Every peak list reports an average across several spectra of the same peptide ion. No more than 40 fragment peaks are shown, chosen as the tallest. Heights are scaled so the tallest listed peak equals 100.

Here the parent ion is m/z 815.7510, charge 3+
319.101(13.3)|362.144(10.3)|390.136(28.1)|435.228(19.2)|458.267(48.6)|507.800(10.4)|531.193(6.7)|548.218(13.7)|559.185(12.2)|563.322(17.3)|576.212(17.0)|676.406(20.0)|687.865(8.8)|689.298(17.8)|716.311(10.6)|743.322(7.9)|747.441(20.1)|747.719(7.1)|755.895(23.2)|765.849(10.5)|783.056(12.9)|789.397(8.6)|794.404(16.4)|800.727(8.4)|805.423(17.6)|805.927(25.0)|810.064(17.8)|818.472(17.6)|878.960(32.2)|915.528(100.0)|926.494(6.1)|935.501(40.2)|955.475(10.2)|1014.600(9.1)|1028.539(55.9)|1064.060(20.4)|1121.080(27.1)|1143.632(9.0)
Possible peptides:
1) GM[Oxidation]NAWLFVHTEEVPAALKPYR (0.99)
Bonds covered: 15 of 20 | Order not fixed by the main ion series: G1-M2, H9-E11, P19-R21
Ions assigned: 435.23 is y3, 563.32 is y4, 676.41 is y5, 747.44 is y6, 818.47 is y7, 915.53 is y8, 458.27 is y8++, 1014.60 is y9, 507.80 is y9++, 1143.63 is y10, 755.90 is y13++, 805.42 is y14++, 878.96 is y15++, 935.50 is y16++, 1028.54 is y17++, 1064.06 is y18++, 1121.08 is y19++, 747.72 is y19+++, 319.10 is b3, 390.14 is b4, 576.21 is b5, 689.30 is b6, 716.31 is b12++, 765.85 is b13++, 926.49 is y16-H2O++, 559.19 is b5-NH3, 362.14 is a4, 548.22 is a5, 794.40 is precursor-CH4SO+++, 810.06 is precursor-NH3+++, 805.93 is y14++ iso1

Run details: The biological material was derived from Zea mays. Fragmentation mode: CID.